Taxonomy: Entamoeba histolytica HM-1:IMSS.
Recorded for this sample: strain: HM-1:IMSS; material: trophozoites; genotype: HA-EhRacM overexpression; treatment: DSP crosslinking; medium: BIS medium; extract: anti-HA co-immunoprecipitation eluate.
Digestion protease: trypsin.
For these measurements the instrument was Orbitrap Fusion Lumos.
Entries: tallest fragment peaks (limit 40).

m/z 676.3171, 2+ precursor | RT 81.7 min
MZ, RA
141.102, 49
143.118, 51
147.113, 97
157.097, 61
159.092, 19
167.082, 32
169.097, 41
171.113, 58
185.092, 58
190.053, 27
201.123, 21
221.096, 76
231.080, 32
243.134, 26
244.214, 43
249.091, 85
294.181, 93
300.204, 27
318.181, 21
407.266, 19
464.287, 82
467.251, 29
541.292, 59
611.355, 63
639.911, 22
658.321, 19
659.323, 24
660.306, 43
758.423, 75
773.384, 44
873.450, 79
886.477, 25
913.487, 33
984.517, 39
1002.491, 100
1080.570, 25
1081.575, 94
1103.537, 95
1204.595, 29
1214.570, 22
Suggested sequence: M(ox)TTEDFFGLFK 99%
Formula: C63H90N12O19S
Calculated monoisotopic mass: 1350.6166 Da
Explained intensity: 57%
Peak annotations:
  143.118 int(GL-CO)
  147.113 y1
  171.113 int(GL)
  185.092 b2-CH4SO
  221.096 a2
  231.080 b2-H2O
  249.091 b2
  294.181 y2
  318.181 int(FGL)
  407.266 y3
  464.287 y4
  611.355 y5
  758.423 y6
  873.450 y7
  1002.491 y8
  1103.537 y9
  1204.595 y10